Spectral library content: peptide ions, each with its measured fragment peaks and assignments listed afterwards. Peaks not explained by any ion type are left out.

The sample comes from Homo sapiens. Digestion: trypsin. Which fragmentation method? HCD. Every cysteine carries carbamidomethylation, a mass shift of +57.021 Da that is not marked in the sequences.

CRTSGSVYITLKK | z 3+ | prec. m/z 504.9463
129.102 : 1000 y1-H2O
130.086 : 277 y1-NH3
136.076 : 724 imm(Y)
147.113 : 332 y1
187.144 : 118 int. IT-CO
197.129 : 124 int. IT-H2O
215.140 : 111 int. IT
275.208 : 184 y2
388.293 : 100 y3
489.340 : 364 y4
602.425 : 282 y5
631.261 : 195 b6-H2O
649.273 : 484 b6
720.345 : 228 a7
748.339 : 474 b7
765.485 : 322 y6
911.402 : 219 b8
Est. probability: 0.99

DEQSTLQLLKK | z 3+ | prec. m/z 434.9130
101.071 : 256 imm(Q)
102.055 : 204 imm(E)
129.102 : 1000 y1-H2O
130.086 : 290 y1-NH3
147.113 : 440 y1
217.081 : 706 a2
245.076 : 266 b2
275.207 : 221 y2
371.762 : 108 y6++
388.291 : 114 y3
422.287 : 136 y7++
465.802 : 237 y8++
501.374 : 212 y4
520.824 : 266 y9-H2O++
521.322 : 330 y9-NH3++
612.404 : 94 y5-NH3
629.436 : 149 y5
742.513 : 106 y6
Est. probability: 0.99

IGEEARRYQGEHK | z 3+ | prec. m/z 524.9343
102.056 : 38 imm(E)
110.072 : 195 imm(H)
129.102 : 429 y1-H2O
130.086 : 210 y1-NH3
143.118 : 39 a2
147.113 : 228 y1
171.113 : 42 b2
266.162 : 31 y2-H2O
284.172 : 60 y2
406.722 : 31 b7++
450.233 : 43 y7-H2O++
518.930 : 1000 p-H2O+++
645.315 : 479 b11++
705.332 : 48 b12-NH3++
713.845 : 460 b12++
721.350 : 50 y12-H2O++
721.847 : 140 y12-NH3++
730.355 : 127 y12++
Est. probability: 0.99

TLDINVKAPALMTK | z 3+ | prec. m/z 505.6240
104.053 : 57 imm(M)
129.102 : 293 y1-H2O
130.086 : 99 y1-NH3
147.113 : 128 y1
187.144 : 1000 a2
201.123 : 191 int. LD-CO
215.139 : 134 b2
228.134 : 57 int. IN
229.117 : 107 int. LD
230.150 : 34 y2-H2O
248.160 : 115 y2
282.181 : 40 int. PAL
330.167 : 36 b3
330.691 : 37 y6++
343.161 : 184 int. DIN
379.200 : 44 y3
442.232 : 69 int. DINV
536.812 : 101 y10++
593.355 : 97 y11++
642.364 : 48 y6-H2O
650.869 : 315 y12++
660.375 : 174 y6
707.406 : 92 y13++
731.411 : 193 y7
859.504 : 181 y8
958.567 : 37 y9
Est. probability: 0.99